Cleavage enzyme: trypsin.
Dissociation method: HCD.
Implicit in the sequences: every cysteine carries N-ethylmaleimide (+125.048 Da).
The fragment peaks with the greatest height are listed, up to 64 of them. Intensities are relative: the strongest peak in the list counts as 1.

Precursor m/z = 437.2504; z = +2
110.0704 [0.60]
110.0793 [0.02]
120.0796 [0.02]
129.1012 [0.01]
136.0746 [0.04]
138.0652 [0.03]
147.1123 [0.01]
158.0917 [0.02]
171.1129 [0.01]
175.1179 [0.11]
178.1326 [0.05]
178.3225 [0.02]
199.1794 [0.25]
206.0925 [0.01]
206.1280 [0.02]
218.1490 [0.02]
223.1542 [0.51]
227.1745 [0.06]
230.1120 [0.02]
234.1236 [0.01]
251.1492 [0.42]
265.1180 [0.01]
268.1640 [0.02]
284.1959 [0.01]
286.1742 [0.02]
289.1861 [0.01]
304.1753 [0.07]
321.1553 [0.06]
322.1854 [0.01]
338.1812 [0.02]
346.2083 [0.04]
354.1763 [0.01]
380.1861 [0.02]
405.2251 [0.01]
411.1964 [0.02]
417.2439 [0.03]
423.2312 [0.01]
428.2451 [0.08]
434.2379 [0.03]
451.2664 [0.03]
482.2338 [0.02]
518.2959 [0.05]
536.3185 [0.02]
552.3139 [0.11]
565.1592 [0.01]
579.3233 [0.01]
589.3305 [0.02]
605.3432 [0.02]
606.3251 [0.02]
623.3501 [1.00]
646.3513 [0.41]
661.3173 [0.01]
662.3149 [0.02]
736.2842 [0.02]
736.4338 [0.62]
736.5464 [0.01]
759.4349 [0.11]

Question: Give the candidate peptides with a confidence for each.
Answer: HLATIYR 99%

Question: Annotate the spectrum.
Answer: 175.1179: y1 | 338.1812: y2 | 451.2664: y3 | 552.3139: y4 | 623.3501: y5 | 736.4338: y6 | 251.1492: b2 | 322.1854: b3 | 423.2312: b4 | 536.3185: b5 | 158.0917: y1-NH3 | 321.1553: y2-NH3 | 434.2379: y3-NH3 | 605.3432: y5-H2O | 606.3251: y5-NH3 | 304.1753: b3-H2O | 405.2251: b4-H2O | 223.1542: a2 | 428.2451: precursor-H2O++ | 268.1640: internal LAT-H2O | 286.1742: internal LAT | 110.0704: Imm-H | 136.0746: Imm-Y

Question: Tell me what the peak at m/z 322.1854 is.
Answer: mz=322.1854; ion=b3; description=the first 3 residues (HLA), charge 1+

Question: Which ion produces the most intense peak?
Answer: What appears at m/z 623.3501 is y5, namely the last 5 residues (ATIYR), charge 1+.

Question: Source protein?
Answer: Prohibitin (Rt10032_c11g4493, A0A511KKS8, Rhodotorula toruloides), residues 100 to 106 (not unique: other genes encoding it, 2).

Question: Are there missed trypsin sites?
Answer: No missed cleavages.